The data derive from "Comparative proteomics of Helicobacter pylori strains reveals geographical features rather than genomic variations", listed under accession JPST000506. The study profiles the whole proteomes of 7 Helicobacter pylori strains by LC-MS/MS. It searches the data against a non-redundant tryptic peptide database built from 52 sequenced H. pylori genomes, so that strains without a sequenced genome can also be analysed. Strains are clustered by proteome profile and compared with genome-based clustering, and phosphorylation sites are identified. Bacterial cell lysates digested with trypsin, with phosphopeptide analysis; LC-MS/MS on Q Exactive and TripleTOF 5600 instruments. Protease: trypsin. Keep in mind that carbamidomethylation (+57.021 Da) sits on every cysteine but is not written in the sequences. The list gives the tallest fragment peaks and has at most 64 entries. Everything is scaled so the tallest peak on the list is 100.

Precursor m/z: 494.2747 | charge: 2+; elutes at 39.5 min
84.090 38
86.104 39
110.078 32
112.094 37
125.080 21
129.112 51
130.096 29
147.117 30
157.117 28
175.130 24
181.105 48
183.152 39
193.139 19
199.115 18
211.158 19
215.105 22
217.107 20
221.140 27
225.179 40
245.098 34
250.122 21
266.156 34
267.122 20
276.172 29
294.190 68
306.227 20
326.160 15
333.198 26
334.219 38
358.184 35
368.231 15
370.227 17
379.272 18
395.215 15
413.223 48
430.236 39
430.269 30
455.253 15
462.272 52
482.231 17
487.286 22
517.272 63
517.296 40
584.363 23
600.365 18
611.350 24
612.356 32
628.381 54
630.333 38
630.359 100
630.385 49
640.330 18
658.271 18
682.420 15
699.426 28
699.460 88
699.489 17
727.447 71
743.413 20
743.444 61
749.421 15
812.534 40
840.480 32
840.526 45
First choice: M[Oxidation]PILSPTGR (99%)
PTMs: oxidation on M1; Formula: C42H74N12O13S; Explained intensity: 22%; Cleavages seen: 5 of 8; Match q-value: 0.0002; Precursor neutral mass: 986.535 Da; Order not shown by the fragments: P6-R9
Labelled peaks: 245.098 = b2; 358.184 = b3; 430.236 = y4; 462.272 = precursor-CH4SO²⁺; 517.272 = y5; 612.356 = y6-H2O; 630.359 = y6; 743.444 = y7; 749.421 = b8-CH4SO; 840.480 = y8